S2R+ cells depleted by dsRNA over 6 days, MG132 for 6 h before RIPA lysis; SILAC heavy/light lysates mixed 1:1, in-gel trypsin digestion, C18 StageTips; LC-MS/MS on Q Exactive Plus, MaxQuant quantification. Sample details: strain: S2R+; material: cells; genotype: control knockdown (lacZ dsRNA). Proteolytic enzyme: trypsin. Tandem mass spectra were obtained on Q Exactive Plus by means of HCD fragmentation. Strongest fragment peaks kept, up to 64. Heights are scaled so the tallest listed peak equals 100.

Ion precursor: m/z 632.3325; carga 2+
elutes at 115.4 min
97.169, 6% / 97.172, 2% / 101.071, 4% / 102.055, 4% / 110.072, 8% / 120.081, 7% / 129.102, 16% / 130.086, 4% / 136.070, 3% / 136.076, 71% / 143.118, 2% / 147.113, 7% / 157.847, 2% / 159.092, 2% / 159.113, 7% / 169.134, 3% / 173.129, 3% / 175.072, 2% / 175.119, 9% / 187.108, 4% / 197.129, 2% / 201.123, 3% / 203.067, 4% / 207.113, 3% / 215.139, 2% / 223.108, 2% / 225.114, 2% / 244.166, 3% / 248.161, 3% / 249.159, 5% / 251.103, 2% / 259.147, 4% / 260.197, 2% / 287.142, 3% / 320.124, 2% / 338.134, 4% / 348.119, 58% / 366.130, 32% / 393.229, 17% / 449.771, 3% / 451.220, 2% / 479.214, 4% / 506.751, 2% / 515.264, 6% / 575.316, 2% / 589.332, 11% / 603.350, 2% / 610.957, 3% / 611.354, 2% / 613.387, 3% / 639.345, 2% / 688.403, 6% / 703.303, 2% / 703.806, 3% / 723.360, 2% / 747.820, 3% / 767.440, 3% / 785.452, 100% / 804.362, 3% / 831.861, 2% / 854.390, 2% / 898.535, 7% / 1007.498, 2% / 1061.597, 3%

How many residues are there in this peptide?
Residue count: 12.

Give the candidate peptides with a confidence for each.
DSYLPVGSQGLK - 99%

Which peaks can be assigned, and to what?
101.071 imm. Q, 129.102 y1-H2O, 130.086 y1-NH3, 136.076 imm. Y, 147.113 y1, 169.134 internal-PV-CO, 175.072 a2, 197.129 internal-PV, 203.067 b2, 223.108 internal-SY-CO, 251.103 internal-SY, 260.197 y2, 338.134 a3, 348.119 b3-H2O, 366.130 b3, 393.229 y8 2+, 449.771 y9 2+, 451.220 a4, 479.214 b4, 589.332 y6, 688.403 y7, 767.440 y8-H2O, 785.452 y8, 898.535 y9, 1061.597 y10

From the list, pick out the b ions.
b2, b3 and b4.

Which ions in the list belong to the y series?
y1, y2, y6, y7, y8, y9 and y10.

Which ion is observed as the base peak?
Peak m/z 785.452 -> y8: the last 8 residues (PVGSQGLK), charge 1+.